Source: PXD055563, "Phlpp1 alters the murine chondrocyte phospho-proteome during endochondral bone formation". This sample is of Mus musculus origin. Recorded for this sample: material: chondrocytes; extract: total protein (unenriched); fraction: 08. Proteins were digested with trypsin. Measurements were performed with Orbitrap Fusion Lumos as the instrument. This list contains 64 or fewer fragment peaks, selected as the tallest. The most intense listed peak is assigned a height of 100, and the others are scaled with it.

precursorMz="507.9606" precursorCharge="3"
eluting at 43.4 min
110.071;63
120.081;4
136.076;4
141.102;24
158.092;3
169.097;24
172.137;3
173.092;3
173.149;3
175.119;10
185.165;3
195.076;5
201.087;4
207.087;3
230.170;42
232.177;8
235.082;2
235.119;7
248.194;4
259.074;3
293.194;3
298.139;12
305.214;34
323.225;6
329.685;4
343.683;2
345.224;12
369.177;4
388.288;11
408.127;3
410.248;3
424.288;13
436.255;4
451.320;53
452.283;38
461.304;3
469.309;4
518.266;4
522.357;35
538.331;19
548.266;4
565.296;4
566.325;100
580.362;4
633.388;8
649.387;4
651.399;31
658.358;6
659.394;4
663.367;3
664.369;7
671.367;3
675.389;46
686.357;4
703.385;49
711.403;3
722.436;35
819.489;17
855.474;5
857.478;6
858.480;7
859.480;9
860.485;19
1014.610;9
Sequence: [+304.2071]-FNHPAEAK[+304.2071] - 99%
Monoisotopic mass: 1520.8597 Da
Intensity explained: 72%
Cleavages seen: 7 of 7
From protein: Pleckstrin homology-like domain family B member 1 (Phldb1, Q6PDH0)
Location: 132-139
Observed mass: 1520.860 Da
Stretches of unproven order: none
Assignments: Imm-H = 110.071; Imm-F = 120.081; PA-CO internal = 141.102; PA internal = 169.097; AE-CO internal = 173.092; AE internal = 201.087; HP internal = 235.119; PAE internal = 298.139; tag ion = 305.214; b3-NH3++ = 343.683; PAEA internal = 369.177; y5++ = 410.248; a1 = 424.288; y1 = 451.320; b1 = 452.283; y2 = 522.357; a2 = 538.331; b2 = 566.325; y3-H2O = 633.388; y3 = 651.399; a3 = 675.389; b3-NH3 = 686.357; b3 = 703.385; y4 = 722.436; y5 = 819.489